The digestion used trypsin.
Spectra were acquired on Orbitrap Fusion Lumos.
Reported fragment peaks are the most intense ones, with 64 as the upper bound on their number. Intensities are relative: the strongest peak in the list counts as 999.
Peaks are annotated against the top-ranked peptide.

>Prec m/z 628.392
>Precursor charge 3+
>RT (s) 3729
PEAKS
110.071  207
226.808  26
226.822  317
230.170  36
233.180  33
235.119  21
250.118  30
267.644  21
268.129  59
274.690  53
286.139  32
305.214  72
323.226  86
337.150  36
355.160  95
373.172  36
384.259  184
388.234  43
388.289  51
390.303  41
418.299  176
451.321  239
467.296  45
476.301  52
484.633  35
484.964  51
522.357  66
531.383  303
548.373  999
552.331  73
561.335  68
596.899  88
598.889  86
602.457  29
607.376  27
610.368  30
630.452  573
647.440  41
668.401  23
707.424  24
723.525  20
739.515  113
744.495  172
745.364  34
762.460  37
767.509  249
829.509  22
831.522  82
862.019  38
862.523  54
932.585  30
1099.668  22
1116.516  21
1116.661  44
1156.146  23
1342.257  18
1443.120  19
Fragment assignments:
| m/z | ion |
|---|---|
| 451.321 | y1 +K[TMTpro] |
| 548.373 | y2 +P |
| 274.690 | y2^2 |
| 647.440 | y3 +V |
| 744.495 | y4 +P |
| 831.522 | y5 +S |
| 1116.661 | y8 +PST |
| 418.299 | b1 +[TMTpro]-L |
| 531.383 | b2 +L |
| 630.452 | b3 +V |
| 767.509 | b4 +H |
| 384.259 | b4^2 |
| 476.301 | b6^2 +PS |
| 668.401 | b10^2 |
| 467.296 | b6-H2O^2 |
| 561.335 | b8-H2O^2 |
| 390.303 | a1 |
| 602.457 | a3 |
| 739.515 | a4 |
| 235.119 | internal-HP |
| 268.129 | internal-PST-H2O |
| 286.139 | internal-PST |
| 373.172 | internal-PSTS |
| 110.071 | imm(H) |
| 305.214 | tag ion |
Candidate: [TMTpro]-LLVHPSTSPVPK[TMTpro] [0.99]
Elemental formula: C75[13C]14H149N17[15N]4O22
Calculated monoisotopic mass: 1882.1537 Da
Bond coverage: 10 of 11
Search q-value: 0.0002
Precursor neutral mass: 1882.154 Da
Residues whose order the peaks leave open: P5-S6